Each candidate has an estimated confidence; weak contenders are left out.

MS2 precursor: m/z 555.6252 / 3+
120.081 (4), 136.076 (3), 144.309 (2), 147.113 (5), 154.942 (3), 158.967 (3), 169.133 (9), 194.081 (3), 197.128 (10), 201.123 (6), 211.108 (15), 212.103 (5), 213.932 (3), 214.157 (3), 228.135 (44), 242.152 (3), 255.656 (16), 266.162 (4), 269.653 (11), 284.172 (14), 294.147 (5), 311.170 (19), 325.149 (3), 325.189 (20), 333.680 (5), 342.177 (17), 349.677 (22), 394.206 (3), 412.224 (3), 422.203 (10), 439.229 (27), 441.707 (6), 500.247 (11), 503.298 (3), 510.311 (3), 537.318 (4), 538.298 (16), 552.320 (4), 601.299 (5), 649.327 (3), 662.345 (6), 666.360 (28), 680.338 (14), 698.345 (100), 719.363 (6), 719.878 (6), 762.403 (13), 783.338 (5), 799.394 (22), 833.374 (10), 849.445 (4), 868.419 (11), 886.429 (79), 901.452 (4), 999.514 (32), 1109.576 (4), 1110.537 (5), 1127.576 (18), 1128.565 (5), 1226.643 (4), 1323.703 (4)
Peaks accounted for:
147.113 y1
169.133 internal-PV-CO
197.128 internal-PV
201.123 internal-IS
211.108 b2-NH3
212.103 internal-NP
214.157 internal-QI-CO
228.135 b2
242.152 internal-QI
266.162 y2-H2O
284.172 y2
311.170 internal-NPV
325.149 b3-NH3
325.189 internal-PVQ
342.177 b3
349.677 y6 2+
422.203 b4-NH3
439.229 b4
500.247 y4
538.298 b5
601.299 y5
649.327 b6-NH3
662.345 y12 2+
666.360 b6
680.338 y6-H2O
698.345 y6
719.363 y13 2+
799.394 y7
849.445 b8-NH3
868.419 y8-H2O
886.429 y8
999.514 y9
1110.537 y10-NH3
1127.576 y10
1226.643 y11
1323.703 y12
Top hit: VQNPVQISTPTSEHK - high
Formula: C71H117N21O25; Matched intensity: 82%; Bond coverage: 12 of 14; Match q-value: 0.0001; Source protein: Protein mahjong isoform X1 (LOC113492348, A0A7E5VBG2); Position in protein: 923-937; Precursor neutral mass: 1663.854 Da; Order not shown by the fragments: V1-Q2, S12-E13

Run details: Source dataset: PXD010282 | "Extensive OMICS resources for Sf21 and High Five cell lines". Species in the dataset: Spodoptera frugiperda and Trichoplusia ni. Cell pellets lysed by sonication in RapiGest, reduced/alkylated, TCA precipitated, LysC/trypsin digested, HLB desalted, offline high-pH RP fractionation into 10 pooled fractions; nanoLC-MS/MS DDA HCD on Orbitrap Fusion Lumos. Experimental condition: strain: High Five; material: cells; extract: tryptic peptides, high pH reversed-phase prefractionated; method: MaxQuant Andromeda peak list, HCD FTMS. Proteolytic enzyme: trypsin. Where isotope peaks gave a fragment's charge, it was converted to its singly charged m/z.